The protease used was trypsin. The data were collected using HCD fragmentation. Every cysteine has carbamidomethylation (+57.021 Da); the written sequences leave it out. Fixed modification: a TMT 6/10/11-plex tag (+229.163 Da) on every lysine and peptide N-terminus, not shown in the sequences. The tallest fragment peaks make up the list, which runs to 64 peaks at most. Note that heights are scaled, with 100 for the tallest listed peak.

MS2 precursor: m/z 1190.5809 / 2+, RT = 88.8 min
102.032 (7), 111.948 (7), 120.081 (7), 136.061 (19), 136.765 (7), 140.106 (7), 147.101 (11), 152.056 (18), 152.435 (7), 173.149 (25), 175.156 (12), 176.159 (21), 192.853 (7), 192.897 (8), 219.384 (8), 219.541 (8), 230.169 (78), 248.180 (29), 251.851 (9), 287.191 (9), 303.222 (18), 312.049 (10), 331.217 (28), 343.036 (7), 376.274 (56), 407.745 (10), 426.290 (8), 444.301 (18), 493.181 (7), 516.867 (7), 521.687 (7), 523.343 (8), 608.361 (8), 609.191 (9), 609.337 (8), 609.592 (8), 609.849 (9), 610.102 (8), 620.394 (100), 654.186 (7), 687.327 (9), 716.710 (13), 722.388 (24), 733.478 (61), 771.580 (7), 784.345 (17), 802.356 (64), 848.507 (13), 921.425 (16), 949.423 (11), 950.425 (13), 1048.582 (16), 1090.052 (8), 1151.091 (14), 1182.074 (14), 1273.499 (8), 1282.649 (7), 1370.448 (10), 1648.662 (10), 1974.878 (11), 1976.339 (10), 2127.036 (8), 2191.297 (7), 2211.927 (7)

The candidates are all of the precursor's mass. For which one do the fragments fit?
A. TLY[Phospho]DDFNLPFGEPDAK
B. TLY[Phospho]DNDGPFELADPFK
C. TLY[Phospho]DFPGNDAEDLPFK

C, which is TLY[Phospho]DFPGNDAEDLPFK. The b and y ion matches total 5 for A, 8 for B and 11 for C.

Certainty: confident
Ion assignments: {"y3": 620.394, "tag ion": 230.169, "b4": 802.356, "y4": 733.478, "y1": 376.274, "b1": 331.217, "b2": 444.301, "a1": 303.222, "b4-18": 784.345, "a5": 921.425, "y7": 1048.582, "y5": 848.507, "b5": 949.423, "b3": 687.327, "b2-18": 426.290, "y2": 523.343, "Imm-F": 120.081}